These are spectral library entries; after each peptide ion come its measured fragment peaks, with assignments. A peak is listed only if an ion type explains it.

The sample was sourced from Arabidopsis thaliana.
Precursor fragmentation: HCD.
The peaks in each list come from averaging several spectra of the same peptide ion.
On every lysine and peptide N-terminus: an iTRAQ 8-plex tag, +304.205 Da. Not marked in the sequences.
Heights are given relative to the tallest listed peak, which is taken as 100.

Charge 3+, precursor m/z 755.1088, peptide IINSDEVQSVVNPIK
976.5211  78 [b6]
847.4796  49 [b5]
661.4497  43 [y3]
645.4206  25 [b3]
531.3765  45 [b2]
451.3142  79 [y1]
418.2929  100 [b1]
305.2092  26 [whole tag]
101.0705  18 [Q immonium]
Chance of being right: 99%

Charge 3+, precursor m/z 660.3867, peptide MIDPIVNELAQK
874.4972  23 [b5]
846.5029  7 [a5]
761.4127  18 [b4]
664.3599  100 [b3]
650.4099  12 [y3]
562.3447  9 [y2-NH3]
549.3328  19 [b2]
521.3381  5 [a2]
451.3140  25 [y1]
436.2492  55 [b1]
408.2550  9 [a1]
343.1598  5 [int(VNE)]
305.2096  9 [whole tag]
244.0922  14 [int(NE)]
229.1174  5 [int(ID)]
226.0816  13 [int(NE-H2O)]
216.0972  8 [int(NE-CO)]
214.1180  10 [int(VN)]
211.1433  6 [int(PI)]
183.1487  14 [int(PI-CO)]
102.0545  7 [E immonium]
Chance of being right: 99%